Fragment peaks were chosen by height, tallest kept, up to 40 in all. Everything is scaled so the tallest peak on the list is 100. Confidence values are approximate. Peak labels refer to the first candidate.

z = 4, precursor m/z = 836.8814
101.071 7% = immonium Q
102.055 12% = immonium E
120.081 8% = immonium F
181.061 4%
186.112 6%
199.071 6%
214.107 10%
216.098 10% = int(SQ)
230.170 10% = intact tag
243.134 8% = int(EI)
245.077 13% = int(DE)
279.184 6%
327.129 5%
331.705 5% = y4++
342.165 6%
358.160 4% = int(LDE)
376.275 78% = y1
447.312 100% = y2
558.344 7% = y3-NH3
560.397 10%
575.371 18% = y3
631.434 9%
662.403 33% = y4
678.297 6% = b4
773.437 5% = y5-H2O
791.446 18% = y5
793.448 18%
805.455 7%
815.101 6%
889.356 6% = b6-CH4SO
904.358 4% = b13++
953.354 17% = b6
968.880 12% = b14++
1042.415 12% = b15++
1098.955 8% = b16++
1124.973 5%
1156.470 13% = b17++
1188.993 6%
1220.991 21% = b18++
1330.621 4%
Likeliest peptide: [TMT6plex]-M[Oxidation]DADC[Carbamidomethyl]DPTDFEHQEFLDEIESQAK[TMT6plex]
P(correct): 99%
Theoretical neutral mass: 3343.4902 Da | Share of listed intensity explained: 80% | Cleavages seen: 13 of 23 | Measured neutral mass: 3343.496 Da

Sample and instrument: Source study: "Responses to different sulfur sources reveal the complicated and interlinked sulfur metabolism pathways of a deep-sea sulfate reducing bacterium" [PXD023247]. Source species: Oceanidesulfovibrio marinus. Sample conditions: run type: fraction series; strain: CS1; material: cells. Peptides were produced with trypsin as the protease. Spectra from Q Exactive Plus, fragmentation method HCD.